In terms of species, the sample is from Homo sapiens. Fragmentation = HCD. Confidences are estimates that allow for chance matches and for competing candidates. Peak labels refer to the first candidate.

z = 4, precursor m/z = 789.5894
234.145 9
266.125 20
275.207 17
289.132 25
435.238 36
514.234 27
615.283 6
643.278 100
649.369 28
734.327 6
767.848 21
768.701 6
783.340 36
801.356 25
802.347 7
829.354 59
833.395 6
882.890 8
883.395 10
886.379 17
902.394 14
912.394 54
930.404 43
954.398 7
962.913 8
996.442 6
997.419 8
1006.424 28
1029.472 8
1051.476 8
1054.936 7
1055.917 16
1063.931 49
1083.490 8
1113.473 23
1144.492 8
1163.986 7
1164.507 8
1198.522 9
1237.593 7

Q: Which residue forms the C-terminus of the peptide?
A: Lysine, written K.

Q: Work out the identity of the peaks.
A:
| m/z | ion |
|---|---|
| 275.21 | y2 |
| 435.24 | y3 |
| 649.37 | y5 |
| 1237.59 | y10 |
| 767.85 | y12²⁺ |
| 882.89 | y14²⁺ |
| 962.91 | y15²⁺ |
| 1006.42 | y16²⁺ |
| 1063.93 | y17²⁺ |
| 1113.47 | y18²⁺ |
| 1163.99 | y19²⁺ |
| 514.23 | b4 |
| 643.28 | b5 |
| 829.35 | b6 |
| 930.40 | b7 |
| 1029.47 | b8 |
| 1144.49 | b9 |
| 954.40 | y15-NH3²⁺ |
| 997.42 | y16-H2O²⁺ |
| 1054.94 | y17-H2O²⁺ |
| 912.39 | b7-H2O |
| 615.28 | a5 |
| 801.36 | a6 |
| 289.13 | int. C[+57.0215]K |
| 883.40 | y14²⁺+i |

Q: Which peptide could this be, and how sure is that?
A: RNNEEWTVDSC[+57.0215]TEC[+57.0215]HC[+57.0215]QNSVTIC[+57.0215]KK
How sure: very high

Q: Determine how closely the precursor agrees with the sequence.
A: Theoretical m/z = 789.5904, thus error = -1.3 ppm.

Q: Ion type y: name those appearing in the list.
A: y2, y3, y5, y10, y12, y14, y15, y16, y17, y18 and y19.

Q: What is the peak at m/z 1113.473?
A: Identity of m/z 1113.473: y18²⁺ - the last 18 residues (VDSCTECHCQNSVTICKK), charge 2+.

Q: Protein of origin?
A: Thrombospondin-1 (THBS1, P07996), residues 326 to 350.